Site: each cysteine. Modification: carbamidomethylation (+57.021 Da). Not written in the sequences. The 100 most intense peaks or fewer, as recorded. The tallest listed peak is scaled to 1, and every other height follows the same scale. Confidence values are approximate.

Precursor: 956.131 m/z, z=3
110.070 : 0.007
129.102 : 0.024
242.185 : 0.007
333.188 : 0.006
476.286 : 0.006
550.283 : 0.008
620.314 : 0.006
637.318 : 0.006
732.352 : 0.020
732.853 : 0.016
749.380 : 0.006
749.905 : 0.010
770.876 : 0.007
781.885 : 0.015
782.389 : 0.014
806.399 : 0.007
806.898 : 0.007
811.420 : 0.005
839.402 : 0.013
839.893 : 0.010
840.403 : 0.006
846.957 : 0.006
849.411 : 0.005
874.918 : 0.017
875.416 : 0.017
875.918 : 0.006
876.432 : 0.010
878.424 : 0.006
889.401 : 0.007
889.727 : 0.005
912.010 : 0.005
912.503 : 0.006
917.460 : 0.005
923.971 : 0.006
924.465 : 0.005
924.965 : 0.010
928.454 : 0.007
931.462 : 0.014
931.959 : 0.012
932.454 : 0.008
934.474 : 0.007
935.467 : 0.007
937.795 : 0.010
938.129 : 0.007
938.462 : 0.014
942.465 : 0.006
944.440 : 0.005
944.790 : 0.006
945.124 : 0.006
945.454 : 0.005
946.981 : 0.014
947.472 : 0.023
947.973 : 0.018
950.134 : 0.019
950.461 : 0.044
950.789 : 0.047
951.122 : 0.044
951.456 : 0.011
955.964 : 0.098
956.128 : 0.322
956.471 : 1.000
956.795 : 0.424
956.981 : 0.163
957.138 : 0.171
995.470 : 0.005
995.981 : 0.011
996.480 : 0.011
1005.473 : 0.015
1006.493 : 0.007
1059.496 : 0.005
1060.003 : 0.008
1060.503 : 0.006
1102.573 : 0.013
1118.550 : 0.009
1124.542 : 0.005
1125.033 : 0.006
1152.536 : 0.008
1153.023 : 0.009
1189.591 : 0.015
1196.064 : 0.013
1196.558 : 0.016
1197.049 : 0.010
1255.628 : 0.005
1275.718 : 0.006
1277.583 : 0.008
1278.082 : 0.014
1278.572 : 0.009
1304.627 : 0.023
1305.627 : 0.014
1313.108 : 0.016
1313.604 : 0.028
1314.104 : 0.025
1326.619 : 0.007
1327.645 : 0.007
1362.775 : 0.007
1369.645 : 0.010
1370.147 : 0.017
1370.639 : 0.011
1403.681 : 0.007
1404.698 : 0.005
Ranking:
  KLAYSWEFTEAHVDAIEQQWTGTR [0.99]
Modifications: none
Monoisotopic mass: 2865.3722 Da
Intensity explained: 31%
Bonds covered: 18 of 23
Measured neutral mass: 2865.371 Da
Order not fixed by the main ion series: F8-E10, W20-T21, G22-R24
Peak annotations: 110.070 = imm. H; 242.185 = b2; 333.188 = y3; 476.286 = b4; 620.314 = y5; 732.352 = b12^2; 732.853 = b12^2 M+1; 770.876 = y13^2; 781.885 = b13^2; 782.389 = b13^2 M+1; 806.399 = y14^2; 806.898 = y14^2 M+1; 839.402 = b14^2; 874.918 = b15^2; 875.416 = b15^2 M+1; 875.918 = b15^2 M+2; 876.432 = y7; 878.424 = b7; 931.462 = b16^2; 931.959 = b16^2 M+1; 932.454 = b16^2 M+2; 950.134 = precursor-H2O^3; 950.461 = precursor-NH3^3; 950.789 = precursor-NH3^3 M+1; 951.122 = precursor-NH3^3 M+2; 951.456 = precursor-NH3^3 M+3; 956.128 = precursor^3; 995.981 = b17^2; 996.480 = b17^2 M+1; 1005.473 = y8; 1059.496 = y18^2; 1060.003 = b18^2; 1060.503 = b18^2 M+1; 1118.550 = y9; 1152.536 = y19^2; 1189.591 = y10; 1196.064 = y20^2; 1196.558 = y20^2 M+1; 1277.583 = y21^2; 1278.082 = y21^2 M+1; 1304.627 = y11; 1305.627 = y11 M+1; 1313.108 = y22^2; 1313.604 = y22^2 M+1; 1314.104 = y22^2 M+2; 1326.619 = b11; 1369.645 = y23^2; 1370.147 = y23^2 M+1; 1370.639 = y23^2 M+2; 1403.681 = y12

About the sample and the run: Sample conditions: run type: standard. Fragmentation: HCD. Origin: chemical peptide synthesis.